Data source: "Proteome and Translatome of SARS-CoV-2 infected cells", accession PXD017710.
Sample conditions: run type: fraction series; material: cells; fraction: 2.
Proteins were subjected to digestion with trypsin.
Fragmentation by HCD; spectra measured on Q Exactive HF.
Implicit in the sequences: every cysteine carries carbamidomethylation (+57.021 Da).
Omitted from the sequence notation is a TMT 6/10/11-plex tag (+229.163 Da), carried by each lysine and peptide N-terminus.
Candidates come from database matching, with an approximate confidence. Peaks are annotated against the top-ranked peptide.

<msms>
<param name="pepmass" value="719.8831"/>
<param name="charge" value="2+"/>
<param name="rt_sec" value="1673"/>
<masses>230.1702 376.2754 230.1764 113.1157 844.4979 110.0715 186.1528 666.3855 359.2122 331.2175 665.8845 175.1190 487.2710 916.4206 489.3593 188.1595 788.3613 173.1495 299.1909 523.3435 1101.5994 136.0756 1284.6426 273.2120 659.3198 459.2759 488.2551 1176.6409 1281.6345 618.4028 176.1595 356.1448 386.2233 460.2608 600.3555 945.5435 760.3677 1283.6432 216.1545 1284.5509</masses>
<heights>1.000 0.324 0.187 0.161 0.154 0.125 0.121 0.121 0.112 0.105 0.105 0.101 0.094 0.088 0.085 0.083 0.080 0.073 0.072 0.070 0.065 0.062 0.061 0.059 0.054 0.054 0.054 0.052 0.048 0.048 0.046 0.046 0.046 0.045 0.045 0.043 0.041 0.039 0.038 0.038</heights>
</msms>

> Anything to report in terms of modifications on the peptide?
No, none to report.

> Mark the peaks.
230.17: whole tag | 376.28: y_1+ | 359.21: b_1+ | 331.22: a_1+ | 916.42: b_6+ | 788.36: b_5+ | 523.34: y_2+ | 659.32: b_4+ | 488.26: b_2+ | 460.26: a_2+ | 760.37: a_5+

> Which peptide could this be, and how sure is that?
EEGNEQFK
Confidence: 0.99

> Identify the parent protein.
Tetratricopeptide repeat protein 1 (TTC1, Q99614), residues 121 to 128.

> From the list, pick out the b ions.
b1, b2, b4, b5 and b6.

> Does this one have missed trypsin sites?
Zero missed sites.